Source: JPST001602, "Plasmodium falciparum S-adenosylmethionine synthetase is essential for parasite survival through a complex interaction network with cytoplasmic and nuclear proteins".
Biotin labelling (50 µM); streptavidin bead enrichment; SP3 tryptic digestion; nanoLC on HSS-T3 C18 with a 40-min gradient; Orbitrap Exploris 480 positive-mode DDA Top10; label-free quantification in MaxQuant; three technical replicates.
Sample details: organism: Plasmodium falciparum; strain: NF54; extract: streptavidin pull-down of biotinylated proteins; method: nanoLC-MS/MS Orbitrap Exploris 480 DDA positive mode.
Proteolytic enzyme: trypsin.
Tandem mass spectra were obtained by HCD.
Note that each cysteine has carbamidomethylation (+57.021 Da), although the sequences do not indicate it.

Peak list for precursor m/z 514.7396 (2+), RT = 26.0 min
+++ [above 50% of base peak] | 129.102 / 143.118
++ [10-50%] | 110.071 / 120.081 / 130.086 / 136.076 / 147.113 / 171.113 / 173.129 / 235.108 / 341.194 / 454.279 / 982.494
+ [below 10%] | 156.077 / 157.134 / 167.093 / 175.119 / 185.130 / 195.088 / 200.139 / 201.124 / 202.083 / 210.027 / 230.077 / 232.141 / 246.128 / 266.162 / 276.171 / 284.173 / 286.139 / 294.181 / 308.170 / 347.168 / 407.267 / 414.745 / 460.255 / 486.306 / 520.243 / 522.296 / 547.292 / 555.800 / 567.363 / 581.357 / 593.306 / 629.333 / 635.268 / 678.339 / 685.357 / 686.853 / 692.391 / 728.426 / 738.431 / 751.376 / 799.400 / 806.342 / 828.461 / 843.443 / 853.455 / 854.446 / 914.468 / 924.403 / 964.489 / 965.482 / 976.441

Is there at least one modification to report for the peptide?
No, nothing to report.

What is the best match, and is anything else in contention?
#1 NDNYDLFK [0.99]

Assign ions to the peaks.
147.113 (y1), 294.181 (y2), 407.267 (y3), 522.296 (y4), 685.357 (y5), 799.400 (y6), 230.077 (b2), 129.102 (y1-H2O), 130.086 (y1-NH3), 276.171 (y2-H2O), 202.083 (a2), 120.081 (Imm-F), 136.076 (Imm-Y)

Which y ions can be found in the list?
y1, y2, y3, y4, y5 and y6.